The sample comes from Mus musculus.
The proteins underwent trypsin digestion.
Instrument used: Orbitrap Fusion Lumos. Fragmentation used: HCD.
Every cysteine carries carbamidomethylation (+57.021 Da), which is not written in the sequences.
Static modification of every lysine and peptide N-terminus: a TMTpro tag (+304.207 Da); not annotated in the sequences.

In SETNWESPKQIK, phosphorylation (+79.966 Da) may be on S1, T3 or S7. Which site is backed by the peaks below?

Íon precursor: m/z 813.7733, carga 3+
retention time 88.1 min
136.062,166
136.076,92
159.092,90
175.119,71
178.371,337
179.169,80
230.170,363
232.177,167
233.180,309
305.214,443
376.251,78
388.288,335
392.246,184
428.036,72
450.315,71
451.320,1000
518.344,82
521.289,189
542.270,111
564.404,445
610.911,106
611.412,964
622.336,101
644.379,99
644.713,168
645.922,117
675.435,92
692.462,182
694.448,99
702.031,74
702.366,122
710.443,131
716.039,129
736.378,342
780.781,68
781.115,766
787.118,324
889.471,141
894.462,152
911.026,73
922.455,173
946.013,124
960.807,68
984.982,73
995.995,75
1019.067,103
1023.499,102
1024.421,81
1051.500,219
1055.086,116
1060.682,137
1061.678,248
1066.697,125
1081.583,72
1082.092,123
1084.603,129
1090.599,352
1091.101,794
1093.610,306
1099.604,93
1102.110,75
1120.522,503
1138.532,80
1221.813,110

S7 bears the modification, and the peptide is SETNWES(+79.97)PKQIK. What is seen for b4 at 736.378, b5 at 922.455 and b6 at 1051.500 fits S7 and does not fit T3. Placement on S7 fits b2 at 521.289, b4 at 736.378 and b6 at 1051.500; placement on S1 does not.

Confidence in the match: almost certain, 99%
Peaks accounted for:
mz,ion
159.092,immonium W
305.214,tag ion
392.246,b1
451.320,y1
521.289,b2
564.404,y2
611.412,y5(2+)
622.336,b3
645.922,y6-H3PO4(2+)
675.435,y3-NH3
692.462,y3
710.443,y7-H3PO4(2+)
736.378,b4
781.115,p-H3PO4(3+)
889.471,b10-H3PO4(2+)
894.462,a5
911.026,y10-H3PO4(2+)
922.455,b5
946.013,b11-H3PO4(2+)
1023.499,a6
1051.500,b6
1120.522,b7-H3PO4
1221.813,y5